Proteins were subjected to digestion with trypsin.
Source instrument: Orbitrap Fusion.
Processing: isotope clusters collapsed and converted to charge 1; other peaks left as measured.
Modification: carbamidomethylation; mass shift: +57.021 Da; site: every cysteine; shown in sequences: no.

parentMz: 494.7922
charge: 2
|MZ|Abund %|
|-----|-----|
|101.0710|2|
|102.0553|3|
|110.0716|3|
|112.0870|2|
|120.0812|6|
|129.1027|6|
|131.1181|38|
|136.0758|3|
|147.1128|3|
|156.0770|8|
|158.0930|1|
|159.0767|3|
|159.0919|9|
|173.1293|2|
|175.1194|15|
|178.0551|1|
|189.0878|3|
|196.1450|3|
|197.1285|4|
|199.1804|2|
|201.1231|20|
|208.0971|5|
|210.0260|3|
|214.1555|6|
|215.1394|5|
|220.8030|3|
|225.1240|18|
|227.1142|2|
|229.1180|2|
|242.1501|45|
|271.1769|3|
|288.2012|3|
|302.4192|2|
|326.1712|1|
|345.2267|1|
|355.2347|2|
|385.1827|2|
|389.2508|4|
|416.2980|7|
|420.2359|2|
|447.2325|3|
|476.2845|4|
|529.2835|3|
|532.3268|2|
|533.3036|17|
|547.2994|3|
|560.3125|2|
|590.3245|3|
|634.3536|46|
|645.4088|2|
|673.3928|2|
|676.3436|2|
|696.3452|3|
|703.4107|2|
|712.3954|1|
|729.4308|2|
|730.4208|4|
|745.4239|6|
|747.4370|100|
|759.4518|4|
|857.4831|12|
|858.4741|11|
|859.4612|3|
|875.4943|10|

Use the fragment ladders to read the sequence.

The precursor at m/z 494.7922 with charge 2+ has a neutral mass of 987.570 Da.

Stepping through the y ions from the C-terminus, beginning from water plus a proton (19.018):
y1 175.1194: +156.1016 = R
y2 288.2012: +113.0818 = L/I
y3 389.2508: +101.0496 = T
y4 476.2845: +87.0337 = S
y5 533.3036: +57.0191 = G
y6 634.3536: +101.0500 = T
y7 747.4370: +113.0834 = L/I
y8 875.4943: +128.0573 = Q
Delta mass, final y ion to intact peptide (MH+): 113.08 = L/I

We read the b series from the N-terminus, starting from a proton (1.007):
b2 242.1501: +241.1428 = tentatively L/I + Q, order unknown
b3 355.2347: +113.0846 = L/I

The matched sequence, IQLTGSTLR, has a theoretical mass of 987.571 Da. Note that the steps do not separate L from I.

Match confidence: 0.99
Matched peaks: 175.1194 y1, 288.2012 y2, 389.2508 y3, 476.2845 y4, 533.3036 y5, 634.3536 y6, 747.4370 y7, 875.4943 y8, 242.1501 b2, 355.2347 b3, 158.0930 y1-17, 271.1769 y2-17, 729.4308 y7-18, 857.4831 y8-18, 858.4741 y8-17, 225.1240 b2-17, 214.1555 a2, 159.0767 int. TG, 189.0878 int. ST, 197.1285 int. LT-18, 215.1394 int. LT, 101.0710 imm. Q, 112.0870 imm. R-17